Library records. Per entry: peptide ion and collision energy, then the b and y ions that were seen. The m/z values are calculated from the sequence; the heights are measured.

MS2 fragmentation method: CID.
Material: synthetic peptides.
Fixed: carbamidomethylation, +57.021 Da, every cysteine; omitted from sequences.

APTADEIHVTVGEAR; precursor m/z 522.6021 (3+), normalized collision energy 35
* 169.097/5% b2
* 175.119/2% y1
* 246.156/14% y2
* 270.145/3% b3
* 341.182/3% b4
* 366.206/1% y7^2
* 375.199/3% y3
* 418.201/14% b8^2
* 432.220/15% y4
* 434.735/6% y8^2
* 456.209/6% b5
* 467.735/16% b9^2
* 491.277/27% y9^2
* 531.289/8% y5
* 555.799/7% y10^2
* 567.793/5% b11^2
* 585.251/5% b6
* 596.304/2% b12^2
* 613.312/20% y11^2
* 632.336/18% y6
* 648.831/41% y12^2
* 660.825/15% b13^2
* 696.344/5% b14^2
* 698.336/6% b7
* 699.355/100% y13^2
* 731.405/10% y7
* 747.881/6% y14^2
* 835.394/3% b8
* 868.464/2% y8

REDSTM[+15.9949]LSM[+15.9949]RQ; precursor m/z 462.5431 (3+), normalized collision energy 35
* 147.076/3% y1
* 269.126/16% y4^2
* 286.151/5% b2
* 303.178/11% y2
* 325.668/23% y5^2
* 368.650/32% b6^2
* 399.186/62% y6^2
* 401.178/4% b3
* 425.192/47% b7^2
* 468.708/16% b8^2
* 488.210/4% b4
* 537.245/100% y4
* 542.226/4% b9^2
* 589.258/42% b5
* 620.276/25% b10^2
* 650.329/71% y5
* 736.293/59% b6
* 797.364/3% y6
* 849.377/8% b7

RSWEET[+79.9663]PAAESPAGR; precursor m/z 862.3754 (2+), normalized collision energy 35
* 400.230/5% y4
* 430.220/2% b3
* 487.262/38% y5
* 559.262/12% b4
* 583.248/2% y11^2
* 616.305/8% y6
* 662.764/1% b11^2
* 687.342/12% y7
* 688.305/16% b5
* 711.290/2% b12^2
* 746.809/2% b13^2
* 758.379/2% y8
* 784.325/2% y14^2
* 855.432/100% y9
* 1036.446/3% y10
* 1037.409/5% b8
* 1108.446/4% b9
* 1165.489/2% y11
* 1237.489/10% b10
* 1480.610/3% y13
* 1549.632/1% b14
* 1567.642/1% y14

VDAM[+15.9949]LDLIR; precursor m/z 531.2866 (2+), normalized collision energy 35
* 175.119/24% y1
* 215.103/20% b2
* 258.661/6% y4^2
* 286.140/12% b3
* 288.203/24% y2
* 315.203/4% y5^2
* 388.720/12% y6^2
* 401.287/33% y3
* 424.239/80% y7^2
* 433.175/25% b4
* 481.752/22% y8^2
* 516.314/78% y4
* 546.259/16% b5
* 629.398/100% y5
* 661.286/16% b6
* 774.370/12% b7
* 776.433/33% y6
* 847.471/65% y7
* 887.454/24% b8
* 962.498/22% y8

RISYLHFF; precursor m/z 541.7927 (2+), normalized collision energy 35
* 313.155/18% y2
* 363.684/1% y5^2
* 385.719/100% b6^2
* 450.214/7% y3
* 459.253/57% b7^2
* 463.742/10% y7^2
* 520.288/3% b4
* 633.372/32% b5
* 726.361/1% y5
* 770.431/40% b6

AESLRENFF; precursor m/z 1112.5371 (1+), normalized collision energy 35
* 556.240/1% y4
* 557.304/13% b5
* 686.347/7% b6
* 712.341/6% y5
* 800.390/12% b7
* 825.425/5% y6
* 912.457/100% y7
* 947.458/17% b8
* 1041.500/1% y8

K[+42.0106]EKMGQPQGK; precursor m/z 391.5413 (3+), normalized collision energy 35
* 147.113/3% y1
* 166.600/1% y3^2
* 204.134/4% y2
* 215.126/15% y4^2
* 279.156/3% y5^2
* 280.149/2% b4^2
* 300.155/5% b2
* 307.666/1% y6^2
* 308.660/1% b5^2
* 332.193/3% y3
* 372.689/40% b6^2
* 373.187/29% y7^2
* 421.215/3% b7^2
* 428.250/13% b3
* 429.246/100% y4
* 437.234/15% y8^2
* 485.245/6% b8^2
* 501.755/10% y9^2
* 513.755/11% b9^2
* 557.304/2% y5
* 559.291/4% b4
* 614.326/4% y6
* 616.312/2% b5
* 744.371/8% b6
* 745.366/2% y7

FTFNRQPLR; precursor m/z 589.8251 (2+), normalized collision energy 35
* 175.119/43% y1
* 249.123/14% b2
* 288.203/5% y2
* 333.672/5% b5^2
* 335.211/5% y5^2
* 385.256/73% y3
* 392.233/7% y6^2
* 397.701/20% b6^2
* 446.227/5% b7^2
* 465.767/18% y7^2
* 502.769/7% b8^2
* 510.235/7% b4
* 513.314/48% y4
* 516.291/11% y8^2
* 666.336/41% b5
* 669.415/5% y5
* 794.394/50% b6
* 891.447/2% b7
* 1004.531/100% b8